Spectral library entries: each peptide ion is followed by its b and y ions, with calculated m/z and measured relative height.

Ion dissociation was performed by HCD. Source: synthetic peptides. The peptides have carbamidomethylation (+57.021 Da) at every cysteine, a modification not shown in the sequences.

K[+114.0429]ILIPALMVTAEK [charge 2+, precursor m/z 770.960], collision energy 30
959.523	1.00 "y9"
1185.691	0.43 "y11"
582.397	0.33 "b4"
469.313	0.27 "b3"
1072.607	0.26 "y10"
356.229	0.18 "b2"
448.240	0.08 "y4"
147.113	0.05 "y1"
678.349	0.05 "y6"
547.309	0.04 "y5"
1298.775	0.04 "y12"
347.193	0.03 "y3"
791.433	0.03 "y7"
276.155	0.02 "y2"
862.470	0.02 "y8"
994.612	0.02 "b8"
480.265	0.01 "y9(2+)"
863.571	0.01 "b7"

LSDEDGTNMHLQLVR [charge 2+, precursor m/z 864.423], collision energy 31
765.473	1.00 "y6"
628.414	0.79 "y5"
515.330	0.67 "y4"
175.119	0.64 "y1"
1010.556	0.64 "y8"
1168.625	0.59 "y10"
896.513	0.54 "y7"
1283.652	0.49 "y11"
807.881	0.43 "y14(2+)"
584.816	0.41 "y10(2+)"
764.365	0.36 "y13(2+)"
1111.604	0.34 "y9"
387.271	0.33 "y3"
274.187	0.26 "y2"
706.851	0.23 "y12(2+)"
1100.431	0.21 "b10"
201.123	0.18 "b2"
1412.695	0.18 "y12"
316.150	0.16 "b3"
1527.722	0.15 "y13"
642.330	0.13 "y11(2+)"
1341.574	0.11 "b12"
560.220	0.10 "b5"
556.306	0.08 "y9(2+)"
1213.515	0.08 "b11"
505.782	0.07 "y8(2+)"

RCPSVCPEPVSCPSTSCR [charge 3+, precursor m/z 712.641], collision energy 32
707.314	1.00 "y6"
760.323	0.94 "b6"
954.377	0.86 "y8"
1150.498	0.86 "y10"
986.418	0.82 "b8"
600.292	0.53 "b5"
575.753	0.28 "y10(2+)"
867.345	0.27 "y7"
354.161	0.15 "y6(2+)"
380.665	0.13 "b6(2+)"
610.261	0.12 "y5"
1053.445	0.12 "y9"
493.713	0.11 "b8(2+)"
501.224	0.09 "b4"
1376.593	0.09 "y12"
175.119	0.08 "y1"
523.229	0.07 "y4"
317.139	0.06 "b2"
422.182	0.06 "y3"
542.239	0.06 "b9(2+)"
1182.539	0.05 "b10"
429.191	0.04 "b7(2+)"
1279.541	0.04 "y11"
591.773	0.03 "b10(2+)"
1269.571	0.03 "b11"
159.073	0.02 "b2(2+)"
300.650	0.02 "b5(2+)"
434.176	0.02 "y7(2+)"
527.226	0.02 "y9(2+)"
635.289	0.02 "b11(2+)"
715.305	0.02 "b12(2+)"
251.116	0.01 "b4(2+)"
414.192	0.01 "b3"

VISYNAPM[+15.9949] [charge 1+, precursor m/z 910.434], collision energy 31
263.106	1.00 "y2"
334.143	0.15 "y3"
648.335	0.09 "b6"
166.053	0.07 "y1"
213.160	0.04 "b2"
300.192	0.04 "b3"
448.186	0.01 "y4"
577.298	0.01 "b5"

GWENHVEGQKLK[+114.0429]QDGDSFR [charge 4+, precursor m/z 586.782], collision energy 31
701.007	1.00 "y17(3+)"
244.108	0.56 "b2"
811.400	0.32 "y13(2+)"
619.978	0.29 "y15(3+)"
657.993	0.25 "y16(3+)"
746.879	0.25 "y12(2+)"
581.268	0.24 "y5"
696.295	0.21 "y6"
860.934	0.19 "y14(2+)"
409.219	0.17 "y3"
824.353	0.10 "y7"
590.291	0.07 "y9(2+)"
654.339	0.07 "y10(2+)"
175.119	0.06 "y1"
524.246	0.06 "y4"
1066.491	0.06 "y8"
760.884	0.05 "b12(2+)"
533.749	0.04 "y8(2+)"
718.368	0.04 "y11(2+)"
929.464	0.04 "y15(2+)"
583.273	0.03 "b10(2+)"
624.253	0.03 "b5"
882.427	0.03 "b14(2+)"
1179.575	0.03 "y9"
322.187	0.02 "y2"
373.151	0.02 "b3"
412.680	0.02 "y7(2+)"
498.255	0.02 "y12(3+)"
723.321	0.02 "b6"
763.033	0.02 "y18(3+)"
426.685	0.01 "b7(2+)"
550.278	0.01 "b13(3+)"
1037.443	0.01 "b9"

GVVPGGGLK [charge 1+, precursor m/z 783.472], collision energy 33
528.314	1.00 "y6"
627.382	0.12 "y7"
374.240	0.06 "y4"
431.261	0.06 "y5"
317.218	0.04 "y3"
157.097	0.03 "b2"
256.166	0.03 "b3"
260.197	0.03 "y2"
637.367	0.03 "b8"
147.113	0.02 "y1"
524.283	0.02 "b7"

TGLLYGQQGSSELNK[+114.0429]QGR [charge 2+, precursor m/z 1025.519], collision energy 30
1189.592	1.00 "y10"
272.160	0.92 "b3"
1502.731	0.83 "y13"
1317.651	0.53 "y11"
716.380	0.39 "y5"
833.401	0.35 "y14(2+)"
385.245	0.30 "b4"
1045.538	0.30 "y8"
1132.571	0.29 "y9"
1665.794	0.29 "y14"
829.464	0.28 "y6"
360.199	0.26 "y3"
232.140	0.25 "y2"
602.337	0.19 "y4"
889.943	0.19 "y15(2+)"
1445.709	0.19 "y12"
751.869	0.16 "y13(2+)"
958.506	0.15 "y7"
548.308	0.13 "b5"
861.446	0.09 "b8"
733.388	0.08 "b7"
175.119	0.07 "y1"
946.485	0.06 "y16(2+)"
159.076	0.05 "b2"
605.329	0.04 "b6"
918.468	0.04 "b9"
659.329	0.03 "y11(2+)"
1690.839	0.03 "b15"
1778.878	0.03 "y15"
723.358	0.02 "y12(2+)"

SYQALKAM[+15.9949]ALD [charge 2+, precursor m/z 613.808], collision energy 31
980.487	1.00 "b9"
848.455	0.83 "y8"
251.103	0.74 "b2"
379.161	0.57 "b3"
664.333	0.52 "y6"
450.198	0.48 "b4"
777.417	0.48 "y7"
247.129	0.43 "y2"
455.229	0.39 "b8(2+)"
976.513	0.30 "y9"
465.201	0.26 "y4"
563.282	0.26 "b5"
909.450	0.26 "b8"
134.045	0.17 "y1"
490.747	0.17 "b9(2+)"
762.414	0.13 "b7"

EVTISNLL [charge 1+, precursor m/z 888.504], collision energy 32
330.166	1.00 "b3"
229.118	0.36 "b2"
757.409	0.23 "b7"
245.186	0.18 "y2"
443.250	0.16 "b4"
530.282	0.15 "b5"
644.325	0.10 "b6"
446.261	0.05 "y4"
359.229	0.04 "y3"

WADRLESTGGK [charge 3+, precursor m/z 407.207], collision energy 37
147.113	1.00 "y1"
261.156	0.90 "y3"
204.134	0.89 "y2"
517.267	0.60 "y10(2+)"
449.235	0.33 "y5"
362.203	0.28 "y4"
424.235	0.25 "y8(2+)"
481.749	0.13 "y9(2+)"
578.278	0.12 "y6"
691.362	0.12 "y7"
771.378	0.03 "b6"
131.081	0.02 "y3(2+)"
529.252	0.02 "b4"
537.254	0.02 "b10(2+)"
858.410	0.02 "b7"
258.124	0.01 "b2"
386.193	0.01 "b6(2+)"
847.463	0.01 "y8"
962.490	0.01 "y9"

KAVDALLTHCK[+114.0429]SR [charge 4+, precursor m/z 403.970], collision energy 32
664.320	1.00 "y4"
401.193	0.99 "y5(2+)"
451.717	0.67 "y6(2+)"
485.272	0.66 "b5"
508.259	0.48 "y7(2+)"
414.235	0.31 "b4"
801.378	0.30 "y5"
504.289	0.23 "y3"
299.208	0.19 "b3"
598.356	0.19 "b6"
902.426	0.14 "y6"
175.119	0.13 "y1"
262.151	0.10 "y2"
564.801	0.10 "y8(2+)"
200.139	0.04 "b2"
600.319	0.04 "y9(2+)"

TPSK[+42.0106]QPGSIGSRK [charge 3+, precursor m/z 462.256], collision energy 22
456.245	1.00 "b4"
593.831	0.36 "y11(2+)"
447.267	0.30 "y4"
401.233	0.18 "y8(2+)"
584.304	0.16 "b5"
642.357	0.13 "y12(2+)"
560.352	0.09 "y5"
647.383	0.09 "y6"
199.108	0.08 "b2"
413.209	0.08 "b8(2+)"
825.410	0.08 "b8"
280.679	0.06 "y5(2+)"
324.195	0.05 "y6(2+)"
369.693	0.05 "b7(2+)"
550.315	0.05 "y10(2+)"
465.262	0.04 "y9(2+)"
224.137	0.03 "y4(2+)"
292.656	0.03 "b5(2+)"
704.405	0.03 "y7"
738.378	0.03 "b7"
801.458	0.03 "y8"
341.182	0.02 "b6(2+)"
619.828	0.01 "b12(2+)"

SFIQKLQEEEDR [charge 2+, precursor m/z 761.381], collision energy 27
918.416	1.00 "y7"
1046.511	0.62 "y8"
235.108	0.54 "b2"
644.331	0.54 "y10(2+)"
805.332	0.54 "y6"
1174.570	0.38 "y9"
348.192	0.31 "b3"
587.789	0.23 "y9(2+)"
677.274	0.23 "y5"
717.429	0.23 "b6"
175.119	0.15 "y1"
290.146	0.15 "y2"
476.250	0.15 "b4"
523.759	0.15 "y8(2+)"
548.231	0.15 "y4"
1287.654	0.15 "y10"
419.188	0.08 "y3"
717.865	0.08 "y11(2+)"
845.488	0.08 "b7"

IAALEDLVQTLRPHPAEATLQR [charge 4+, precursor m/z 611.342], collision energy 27
753.413	1.00 "y20(3+)"
777.092	0.54 "y21(3+)"
692.039	0.40 "y18(3+)"
729.734	0.34 "y19(3+)"
185.128	0.33 "b2"
809.445	0.17 "y14(2+)"
256.166	0.15 "b3"
649.025	0.13 "y17(3+)"
858.979	0.10 "y15(2+)"
443.243	0.09 "y8(2+)"
745.415	0.07 "y13(2+)"
973.034	0.06 "y17(2+)"
1037.556	0.06 "y18(2+)"
638.349	0.04 "y11(2+)"
885.479	0.04 "y8"
572.988	0.03 "y15(3+)"
610.683	0.03 "y16(3+)"
694.891	0.03 "y12(2+)"
717.389	0.03 "y6"
915.521	0.03 "y16(2+)"
539.966	0.02 "y14(3+)"
560.299	0.02 "y10(2+)"
588.346	0.02 "y5"
613.319	0.02 "b6"
1119.591	0.02 "y10"
369.250	0.01 "b4"
779.441	0.01 "b14(2+)"
788.426	0.01 "y7"